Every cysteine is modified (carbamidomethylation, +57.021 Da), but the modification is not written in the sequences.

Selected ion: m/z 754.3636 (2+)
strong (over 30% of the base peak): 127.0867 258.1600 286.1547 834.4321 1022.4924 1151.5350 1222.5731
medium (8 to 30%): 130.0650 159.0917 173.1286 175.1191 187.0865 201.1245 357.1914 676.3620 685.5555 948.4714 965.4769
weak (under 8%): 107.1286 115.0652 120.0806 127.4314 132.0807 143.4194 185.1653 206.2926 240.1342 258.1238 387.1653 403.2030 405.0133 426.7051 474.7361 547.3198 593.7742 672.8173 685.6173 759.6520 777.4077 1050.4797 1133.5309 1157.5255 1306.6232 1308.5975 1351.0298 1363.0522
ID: VWAEGMGTETGTIR
Posterior probability: 99%
Chemical formula: C64H102N18O22S
Calculated monoisotopic mass: 1506.7137 Da
Explained intensity: 69%
Bonds covered: 9 of 13
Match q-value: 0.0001
From protein: Sll1135 protein (sll1135, P73476)
Species: Synechocystis sp.
Neutral mass: 1506.713 Da
Annotated peaks:
  159.0917 Imm-W
  175.1191 y1
  258.1238 internal-WA
  258.1600 a2
  286.1547 b2
  357.1914 b3
  387.1653 internal-WAE
  547.3198 y5
  676.3620 y6
  777.4077 y7
  834.4321 y8
  965.4769 y9
  1022.4924 y10
  1133.5309 y11-H2O
  1151.5350 y11
  1222.5731 y12

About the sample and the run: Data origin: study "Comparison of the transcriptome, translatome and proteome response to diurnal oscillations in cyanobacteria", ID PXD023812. The sample was taken from Synechocystis sp. PCC 6803 substr. GT-I. Digestion protease: trypsin. Precursors were fragmented using HCD; instrument: Q Exactive HF.